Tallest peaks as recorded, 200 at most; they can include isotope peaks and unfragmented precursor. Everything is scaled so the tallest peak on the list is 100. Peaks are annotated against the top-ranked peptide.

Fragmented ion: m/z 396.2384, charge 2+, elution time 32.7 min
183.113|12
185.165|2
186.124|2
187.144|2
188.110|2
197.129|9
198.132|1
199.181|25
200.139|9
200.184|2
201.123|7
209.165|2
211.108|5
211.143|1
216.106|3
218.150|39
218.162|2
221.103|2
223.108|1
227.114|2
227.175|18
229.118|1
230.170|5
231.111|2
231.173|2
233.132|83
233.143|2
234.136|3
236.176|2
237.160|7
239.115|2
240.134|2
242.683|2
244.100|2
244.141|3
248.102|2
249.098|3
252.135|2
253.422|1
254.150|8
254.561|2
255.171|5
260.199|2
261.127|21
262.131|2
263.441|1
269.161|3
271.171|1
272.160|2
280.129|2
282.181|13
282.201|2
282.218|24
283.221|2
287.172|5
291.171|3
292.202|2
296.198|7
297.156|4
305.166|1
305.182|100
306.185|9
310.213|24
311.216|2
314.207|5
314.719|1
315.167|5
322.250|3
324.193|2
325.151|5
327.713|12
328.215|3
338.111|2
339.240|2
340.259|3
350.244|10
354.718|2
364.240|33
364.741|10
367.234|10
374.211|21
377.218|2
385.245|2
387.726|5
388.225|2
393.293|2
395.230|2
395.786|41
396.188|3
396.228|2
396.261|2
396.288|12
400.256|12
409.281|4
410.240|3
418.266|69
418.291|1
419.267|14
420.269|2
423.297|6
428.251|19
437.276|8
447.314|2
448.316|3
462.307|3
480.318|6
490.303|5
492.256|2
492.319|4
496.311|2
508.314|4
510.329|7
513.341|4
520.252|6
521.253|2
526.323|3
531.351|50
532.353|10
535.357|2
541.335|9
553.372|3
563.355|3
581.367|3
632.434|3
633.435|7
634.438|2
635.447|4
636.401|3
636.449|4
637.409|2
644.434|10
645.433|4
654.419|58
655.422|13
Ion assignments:
- y2, 218.15
- y3, 305.18
- y4, 418.27
- y5, 531.35
- y6, 644.43
- b2, 261.13
- b3, 374.21
- y2-H2O, 200.14
- y2-NH3, 201.12
- y3-H2O, 287.17
- y4-H2O, 400.26
- y5-H2O, 513.34
- y6-NH3++, 314.21
- b2-CH4SO, 197.13
- b3-CH4SO, 310.21
- b4-CH4SO, 423.30
- b5-CH4SO, 510.33
- b6-CH4SO, 581.37
- a2, 233.13
- parent-CH4SO++, 364.24
- parent-NH3++, 387.73
- int. LI-CO, 199.18
- int. LI, 227.18
- int. ISA-H2O, 254.15
- int. ISA, 272.16
- int. LII, 340.26
- int. IISA, 385.25
- b2-CH4SO isotope, 198.13
- int. LI-CO isotope, 200.18
- a2 isotope, 234.14
- b2 isotope, 262.13
- y3 isotope, 306.19
- b3-CH4SO isotope, 311.22
- parent-CH4SO++ isotope, 364.74
- parent-NH3++ isotope, 388.23
- y4 isotope, 419.27
- y4 2nd isotope, 420.27
- y5 isotope, 532.35
- y6 isotope, 645.43
Peptide call: M(+15.99)LIISAK [near certain]
Modifications: oxidation on M1 | Chemical formula: C35H66N8O10S | Calculated mass: 790.4623 Da | Mass error: -0.0 ppm | Explained intensity: 58% | Bond coverage: 5 of 6 | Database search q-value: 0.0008 | Protein's organism: Chlorobaculum tepidum | Observed mass: 790.462 Da | Residues the ladder does not order: A6-K7

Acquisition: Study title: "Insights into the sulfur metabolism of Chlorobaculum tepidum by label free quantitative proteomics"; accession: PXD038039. The sample was obtained from Chlorobaculum tepidum TLS. Conditions of this sample: material: extracellular sulfur globules; time: 40 hours post incubation. Protease for the digest: trypsin. Ions fragmented via HCD.